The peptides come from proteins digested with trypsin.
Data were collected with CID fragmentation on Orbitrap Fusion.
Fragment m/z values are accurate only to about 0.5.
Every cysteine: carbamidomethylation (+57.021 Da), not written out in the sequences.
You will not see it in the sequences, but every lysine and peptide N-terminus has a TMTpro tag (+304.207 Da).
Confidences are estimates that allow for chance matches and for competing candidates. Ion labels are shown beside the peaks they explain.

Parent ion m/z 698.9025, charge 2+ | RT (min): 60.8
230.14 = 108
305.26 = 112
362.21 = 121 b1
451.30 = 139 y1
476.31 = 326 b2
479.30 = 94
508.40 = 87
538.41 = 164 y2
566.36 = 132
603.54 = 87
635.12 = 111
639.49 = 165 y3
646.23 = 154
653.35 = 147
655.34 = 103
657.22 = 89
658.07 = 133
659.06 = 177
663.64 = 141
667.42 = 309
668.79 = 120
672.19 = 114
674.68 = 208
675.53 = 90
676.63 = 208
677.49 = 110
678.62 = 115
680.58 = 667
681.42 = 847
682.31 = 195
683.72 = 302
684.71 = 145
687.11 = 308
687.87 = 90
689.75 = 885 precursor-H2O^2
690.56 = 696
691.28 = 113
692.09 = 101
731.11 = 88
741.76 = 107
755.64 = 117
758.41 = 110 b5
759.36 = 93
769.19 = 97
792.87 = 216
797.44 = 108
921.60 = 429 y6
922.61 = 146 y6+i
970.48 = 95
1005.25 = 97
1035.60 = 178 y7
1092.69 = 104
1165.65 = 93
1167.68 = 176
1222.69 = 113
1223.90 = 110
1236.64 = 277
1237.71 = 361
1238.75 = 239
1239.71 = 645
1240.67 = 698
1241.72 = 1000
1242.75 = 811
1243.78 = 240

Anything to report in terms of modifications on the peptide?
Nope.

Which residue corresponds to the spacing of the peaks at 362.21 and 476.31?
The step is 114.10; asparagine (N) has residue mass 114.04 and matches it.

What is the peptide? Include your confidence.
GNPNATSK
Posterior probability: 98%

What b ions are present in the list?
b1, b2 and b5.